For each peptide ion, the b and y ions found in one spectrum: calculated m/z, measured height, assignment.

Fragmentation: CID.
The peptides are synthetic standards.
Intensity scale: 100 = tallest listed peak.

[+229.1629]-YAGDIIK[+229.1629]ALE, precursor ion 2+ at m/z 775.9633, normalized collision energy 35
393.234 / 18 (b1)
458.307 / 1 (y6^2+)
464.271 / 11 (b2)
521.292 / 5 (b3)
610.376 / 55 (b7^2+)
636.319 / 79 (b4)
645.895 / 79 (b8^2+)
689.440 / 23 (y4)
702.437 / 100 (b9^2+)
749.403 / 15 (b5)
802.524 / 13 (y5)
862.487 / 16 (b6)
915.608 / 54 (y6)
1030.635 / 5 (y7)
1087.656 / 19 (y8)
1158.693 / 23 (y9)
1219.745 / 1 (b7)

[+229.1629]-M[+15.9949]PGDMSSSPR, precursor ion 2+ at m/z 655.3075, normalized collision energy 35
272.172 / 4 (y2)
359.204 / 3 (y3)
377.206 / 24 (b1)
446.236 / 3 (y4)
467.208 / 2 (y9^2+)
474.258 / 1 (b2)
531.280 / 1 (b3)
533.268 / 3 (y5)
664.308 / 100 (y6)
777.347 / 2 (b5)
779.335 / 2 (y7)
836.357 / 2 (y8)
864.379 / 3 (b6)
933.409 / 71 (y9)
951.411 / 2 (b7)
1038.443 / 7 (b8)
1135.496 / 1 (b9)

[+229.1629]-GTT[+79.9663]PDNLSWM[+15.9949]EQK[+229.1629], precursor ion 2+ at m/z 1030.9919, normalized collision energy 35
376.276 / 14 (y1)
388.239 / 4 (b2)
504.334 / 7 (y2)
527.265 / 2 (y6^2+)
569.253 / 17 (b3)
633.377 / 4 (y3)
666.306 / 2 (b4)
698.342 / 2 (y9^2+)
746.869 / 1 (y10^2+)
780.412 / 7 (y4)
781.333 / 37 (b5)
887.900 / 1 (y12^2+)
895.376 / 6 (b6)
966.492 / 26 (y5)
1008.460 / 22 (b7)
1053.524 / 9 (y6)
1166.608 / 5 (y7)
1280.651 / 46 (y8)
1281.571 / 20 (b9)
1428.607 / 38 (b10)
1492.730 / 100 (y10)
1557.649 / 4 (b11)
1685.708 / 3 (b12)

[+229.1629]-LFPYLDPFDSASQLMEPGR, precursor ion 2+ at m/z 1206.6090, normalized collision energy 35
343.254 / 1 (b1)
458.236 / 4 (y4)
490.323 / 18 (b2)
589.276 / 2 (y5)
702.360 / 2 (y6)
750.439 / 10 (b4)
863.523 / 10 (b5)
913.425 / 2 (y16^2+)
917.451 / 2 (y8)
961.951 / 1 (y17^2+)
978.550 / 100 (b6)
988.488 / 3 (y9)
1035.485 / 4 (y18^2+)
1075.520 / 31 (y10)
1190.547 / 4 (y11)
1222.671 / 3 (b8)
1337.615 / 17 (y12)
1434.668 / 83 (y13)
1549.695 / 7 (y14)
1662.779 / 1 (y15)
1710.858 / 2 (b13)
1825.843 / 2 (y16)
1922.895 / 15 (y17)
1954.982 / 1 (b15)

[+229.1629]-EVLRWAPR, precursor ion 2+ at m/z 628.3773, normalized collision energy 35
272.172 / 17 (y2)
343.209 / 13 (y3)
359.213 / 52 (b1)
364.237 / 22 (b4^2+)
399.740 / 9 (y6^2+)
449.275 / 100 (y7^2+)
457.276 / 22 (b5^2+)
458.281 / 35 (b2)
492.795 / 61 (b6^2+)
529.288 / 65 (y4)
541.321 / 43 (b7^2+)
571.365 / 35 (b3)
685.389 / 35 (y5)
727.466 / 39 (b4)
798.473 / 13 (y6)
897.542 / 43 (y7)
913.546 / 13 (b5)
984.583 / 26 (b6)
1081.636 / 35 (b7)

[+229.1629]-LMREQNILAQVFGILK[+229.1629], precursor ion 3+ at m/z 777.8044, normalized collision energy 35
315.702 / 3 (b3^2+)
343.254 / 6 (b1)
376.276 / 40 (y1)
453.305 / 3 (y6^2+)
474.295 / 2 (b2)
489.360 / 35 (y2)
501.274 / 7 (b6^2+)
517.334 / 2 (y7^2+)
557.816 / 13 (b7^2+)
602.444 / 14 (y3)
609.395 / 6 (y9^2+)
614.358 / 22 (b8^2+)
649.876 / 16 (b9^2+)
659.465 / 56 (y4)
665.937 / 10 (y10^2+)
713.906 / 100 (b10^2+)
759.438 / 69 (b4)
763.440 / 84 (b11^2+)
786.987 / 3 (y12^2+)
806.534 / 56 (y5)
836.974 / 57 (b12^2+)
851.509 / 2 (y13^2+)
865.485 / 34 (b13^2+)
887.497 / 22 (b5)
905.602 / 22 (y6)
922.027 / 32 (b14^2+)
929.559 / 15 (y14^2+)
978.569 / 29 (b15^2+)
995.079 / 14 (y15^2+)
1001.540 / 3 (b6)
1033.661 / 4 (y7)
1104.698 / 2 (y8)
1114.624 / 6 (b7)
1217.782 / 4 (y9)
1227.708 / 2 (b8)
1298.745 / 1 (b9)
1330.866 / 1 (y10)
1525.872 / 2 (b11)

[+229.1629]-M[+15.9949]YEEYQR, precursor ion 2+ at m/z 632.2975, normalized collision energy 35
303.178 / 4 (y2)
377.206 / 9 (b1)
466.241 / 100 (y3)
540.269 / 5 (b2)
595.283 / 49 (y4)
669.312 / 30 (b3)
724.326 / 9 (y5)
798.354 / 69 (b4)
887.389 / 30 (y6)
961.417 / 15 (b5)
1089.476 / 19 (b6)

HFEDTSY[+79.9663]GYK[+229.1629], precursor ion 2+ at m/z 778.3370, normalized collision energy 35
285.135 / 71 (b2)
315.630 / 8 (b5^2+)
359.146 / 7 (b6^2+)
376.276 / 92 (y1)
414.177 / 27 (b3)
463.715 / 13 (y5^2+)
480.660 / 3 (b7^2+)
509.171 / 6 (b8^2+)
514.239 / 6 (y6^2+)
529.204 / 75 (b4)
539.339 / 15 (y2)
571.752 / 10 (y7^2+)
590.703 / 27 (b9^2+)
596.361 / 70 (y3)
630.252 / 23 (b5)
636.273 / 10 (y8^2+)
709.808 / 86 (y9^2+)
717.284 / 100 (b6)
839.390 / 44 (y4)
926.422 / 61 (y5)
960.313 / 20 (b7)
1017.335 / 15 (b8)
1027.470 / 87 (y6)
1142.497 / 61 (y7)
1180.398 / 35 (b9)
1271.539 / 34 (y8)
1418.608 / 15 (y9)

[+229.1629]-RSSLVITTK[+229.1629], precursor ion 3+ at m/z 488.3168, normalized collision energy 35
188.642 / 1 (y1^2+)
193.639 / 2 (b1^2+)
237.155 / 3 (b2^2+)
239.165 / 2 (y2^2+)
280.671 / 9 (b3^2+)
289.689 / 1 (y3^2+)
337.213 / 15 (b4^2+)
346.231 / 2 (y4^2+)
376.276 / 57 (y1)
386.271 / 1 (b1)
386.748 / 77 (b5^2+)
395.765 / 3 (y5^2+)
443.290 / 100 (b6^2+)
452.307 / 7 (y6^2+)
473.303 / 72 (b2)
477.323 / 83 (y2)
493.813 / 6 (b7^2+)
539.339 / 3 (y8^2+)
544.337 / 13 (b8^2+)
560.335 / 6 (b3)
578.371 / 92 (y3)
673.419 / 13 (b4)
691.455 / 29 (y4)
772.488 / 34 (b5)
790.524 / 5 (y5)
885.572 / 10 (b6)
903.608 / 2 (y6)
986.620 / 1 (b7)

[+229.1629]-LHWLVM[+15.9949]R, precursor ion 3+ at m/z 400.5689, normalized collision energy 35
240.660 / 15 (b2^2+)
322.154 / 5 (y2)
333.700 / 67 (b3^2+)
343.254 / 13 (b1)
360.697 / 41 (y5^2+)
390.242 / 28 (b4^2+)
421.223 / 51 (y3)
439.776 / 5 (b5^2+)
480.313 / 100 (b2)
513.294 / 5 (b6^2+)
534.307 / 44 (y4)
666.393 / 5 (b3)
720.386 / 8 (y5)

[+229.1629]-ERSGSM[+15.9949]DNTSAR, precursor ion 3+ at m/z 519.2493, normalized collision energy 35
504.735 / 100 (b7^2+)
548.279 / 80 (y5)
659.367 / 20 (b4)
691.314 / 40 (b11^2+)

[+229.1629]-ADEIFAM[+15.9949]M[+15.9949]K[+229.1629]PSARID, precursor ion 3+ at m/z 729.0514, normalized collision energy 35
301.207 / 20 (b1)
416.234 / 60 (b2)
545.277 / 40 (b3)
658.352 / 100 (y6)
690.862 / 40 (y10^2+)
764.397 / 60 (y11^2+)
805.429 / 20 (b5)
820.939 / 40 (y12^2+)
876.466 / 40 (b6)
885.460 / 40 (y13^2+)
1015.610 / 60 (y7)

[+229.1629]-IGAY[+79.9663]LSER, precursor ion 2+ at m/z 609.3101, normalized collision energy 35
175.119 / 10 (y1)
304.162 / 11 (y2)
343.254 / 45 (b1)
374.157 / 5 (y5^2+)
391.194 / 6 (y3)
400.276 / 13 (b2)
471.313 / 13 (b3)
504.278 / 7 (y4)
714.343 / 24 (b4)
747.307 / 14 (y5)
818.344 / 13 (y6)
827.427 / 36 (b5)
875.366 / 100 (y7)
914.459 / 11 (b6)
1043.501 / 55 (b7)